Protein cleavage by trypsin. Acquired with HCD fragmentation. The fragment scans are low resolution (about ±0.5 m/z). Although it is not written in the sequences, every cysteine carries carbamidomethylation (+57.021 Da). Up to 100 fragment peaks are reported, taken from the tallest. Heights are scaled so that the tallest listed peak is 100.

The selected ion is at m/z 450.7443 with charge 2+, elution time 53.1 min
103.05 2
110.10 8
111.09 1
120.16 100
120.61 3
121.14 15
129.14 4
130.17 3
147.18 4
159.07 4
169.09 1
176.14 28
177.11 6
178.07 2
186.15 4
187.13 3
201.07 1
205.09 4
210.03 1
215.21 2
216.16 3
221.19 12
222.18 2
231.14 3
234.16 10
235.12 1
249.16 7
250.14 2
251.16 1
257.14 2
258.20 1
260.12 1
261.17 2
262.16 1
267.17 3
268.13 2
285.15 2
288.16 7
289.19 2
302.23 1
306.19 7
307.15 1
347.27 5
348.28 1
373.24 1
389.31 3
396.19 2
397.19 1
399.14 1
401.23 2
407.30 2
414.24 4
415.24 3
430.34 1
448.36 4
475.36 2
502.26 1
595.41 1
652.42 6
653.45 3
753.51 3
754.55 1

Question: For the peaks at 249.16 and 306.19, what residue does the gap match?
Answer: The residue matching the gap of 57.03 is glycine (G), residue mass 57.02.

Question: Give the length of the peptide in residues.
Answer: The peptide is 8 residues long.

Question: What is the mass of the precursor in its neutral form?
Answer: (m/z − 1.00728) × 2 = 899.474 Da.

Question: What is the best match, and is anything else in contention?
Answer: FTGFTLSK
ID confidence: 0.99
Alternative assignments: n/a

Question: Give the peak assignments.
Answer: 147.18 -> y1, 234.16 -> y2, 347.27 -> y3, 448.36 -> y4, 652.42 -> y6, 753.51 -> y7, 249.16 -> b2, 306.19 -> b3, 129.14 -> y1-H2O, 216.16 -> y2-H2O, 231.14 -> b2-H2O, 288.16 -> b3-H2O, 221.19 -> a2

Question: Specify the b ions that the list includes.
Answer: b2 and b3.